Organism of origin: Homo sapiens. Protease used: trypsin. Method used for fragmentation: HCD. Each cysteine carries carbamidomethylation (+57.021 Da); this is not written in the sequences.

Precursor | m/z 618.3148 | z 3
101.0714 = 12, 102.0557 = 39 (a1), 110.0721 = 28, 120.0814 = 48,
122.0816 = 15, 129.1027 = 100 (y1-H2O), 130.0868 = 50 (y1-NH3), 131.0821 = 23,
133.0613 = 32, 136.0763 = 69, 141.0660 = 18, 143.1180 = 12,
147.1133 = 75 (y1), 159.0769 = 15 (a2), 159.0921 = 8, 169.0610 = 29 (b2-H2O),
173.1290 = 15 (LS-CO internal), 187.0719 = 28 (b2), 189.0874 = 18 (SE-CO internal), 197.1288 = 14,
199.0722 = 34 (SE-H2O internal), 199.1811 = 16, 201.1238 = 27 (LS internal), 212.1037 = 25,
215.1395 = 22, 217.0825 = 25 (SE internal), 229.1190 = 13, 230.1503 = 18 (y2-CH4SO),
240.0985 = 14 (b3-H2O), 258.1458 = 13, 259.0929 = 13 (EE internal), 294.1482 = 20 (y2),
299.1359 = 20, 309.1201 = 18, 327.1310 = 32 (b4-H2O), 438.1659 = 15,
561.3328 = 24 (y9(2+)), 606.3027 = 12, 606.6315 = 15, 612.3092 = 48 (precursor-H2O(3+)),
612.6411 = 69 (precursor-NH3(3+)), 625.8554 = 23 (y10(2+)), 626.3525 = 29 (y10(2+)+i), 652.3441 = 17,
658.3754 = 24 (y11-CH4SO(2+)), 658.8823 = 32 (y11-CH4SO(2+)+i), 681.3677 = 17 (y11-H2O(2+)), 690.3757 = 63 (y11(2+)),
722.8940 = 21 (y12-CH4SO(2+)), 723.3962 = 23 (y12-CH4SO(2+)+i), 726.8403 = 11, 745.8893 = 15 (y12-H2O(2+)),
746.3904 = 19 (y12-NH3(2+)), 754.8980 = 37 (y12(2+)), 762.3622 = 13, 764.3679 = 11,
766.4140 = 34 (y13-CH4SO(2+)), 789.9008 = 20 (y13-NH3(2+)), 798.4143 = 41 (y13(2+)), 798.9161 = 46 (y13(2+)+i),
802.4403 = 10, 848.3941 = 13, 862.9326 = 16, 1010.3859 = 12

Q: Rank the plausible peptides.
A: EGASEEEIRLSKMVM(ox)K
Chance of being right: 85%
Close rivals: EGASEEEIRLSKM(ox)VMK (confidence 15%)

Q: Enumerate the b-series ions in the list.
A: b2.